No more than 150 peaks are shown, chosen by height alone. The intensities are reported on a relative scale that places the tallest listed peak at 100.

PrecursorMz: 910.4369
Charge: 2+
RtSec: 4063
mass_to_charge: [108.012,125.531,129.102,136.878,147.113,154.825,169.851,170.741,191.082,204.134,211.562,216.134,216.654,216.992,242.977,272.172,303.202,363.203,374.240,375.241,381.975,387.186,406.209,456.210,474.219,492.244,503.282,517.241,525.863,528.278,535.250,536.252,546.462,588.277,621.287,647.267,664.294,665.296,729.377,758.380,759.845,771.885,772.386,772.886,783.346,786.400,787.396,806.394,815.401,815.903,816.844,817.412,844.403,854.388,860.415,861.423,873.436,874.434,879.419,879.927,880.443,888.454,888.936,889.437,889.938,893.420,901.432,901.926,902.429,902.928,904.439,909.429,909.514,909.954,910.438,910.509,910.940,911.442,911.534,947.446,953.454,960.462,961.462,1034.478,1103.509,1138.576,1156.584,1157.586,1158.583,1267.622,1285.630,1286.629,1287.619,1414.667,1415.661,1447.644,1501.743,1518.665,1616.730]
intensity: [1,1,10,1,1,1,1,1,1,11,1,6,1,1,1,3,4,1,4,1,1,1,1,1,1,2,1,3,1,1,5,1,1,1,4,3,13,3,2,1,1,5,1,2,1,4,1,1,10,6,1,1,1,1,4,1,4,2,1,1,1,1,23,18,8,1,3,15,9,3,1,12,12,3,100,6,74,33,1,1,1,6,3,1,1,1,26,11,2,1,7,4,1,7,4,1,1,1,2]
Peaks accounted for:
147.11 → y1 +K
204.13 → y2 +G
303.20 → y3 +V
374.24 → y4 +A
503.28 → y5 +E
729.38 → y7 +PE
786.40 → y8 +G
873.44 → y9 +S
960.46 → y10 +S
1156.58 → y12 +PV
1285.63 → y13 +E
1414.67 → y14 +E
771.89 → y15(2+) +K
815.40 → y16(2+) +S
191.08 → b1 +[+43.0058]-F
406.21 → b3 +SK
535.25 → b4 +E
664.29 → b5 +E
860.42 → b7 +PV
947.45 → b8 +S
1034.48 → b9 +S
1616.73 → b15
129.10 → y1-H2O
1138.58 → y12-H2O
1267.62 → y13-H2O
806.39 → y16-H2O(2+)
517.24 → b4-H2O
647.27 → b5-NH3
901.43 → prec-H2O(2+)
901.93 → prec-NH3(2+)
910.44 → prec(2+)
216.13 → SK internal
387.19 → KEE internal
474.22 → SKEE internal
375.24 → y4+i
536.25 → b4+i
665.30 → b5+i
772.39 → y15(2+)+i
772.89 → y15(2+)+2i
815.90 → y16(2+)+i
861.42 → b7+i
874.43 → y9+i
902.43 → prec-NH3(2+)+i
902.93 → prec-NH3(2+)+2i
910.94 → prec(2+)+i
911.44 → prec(2+)+2i
961.46 → y10+i
1157.59 → y12+i
1158.58 → y12+2i
1286.63 → y13+i
1415.66 → y14+i
Possible peptides:
1. [+43.0058]-FSKEEPVSSGPEEAVGK (0.99)
Calculated mass: 1818.8636 Da | Source protein: Nucleolar protein 56 (NOP56, O00567) | Stretches of unproven order: P6-V7, P11-E12

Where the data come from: The sample was sourced from Homo sapiens. Conditions of this sample: material: cells; strain: 143B.TK- and its rho0 derivative (mixed); method: SILAC labelling, Q Exactive; silac mix: rho0 cells versus parental 143B.TK- cells. Protease used: trypsin. The method of fragmentation was HCD.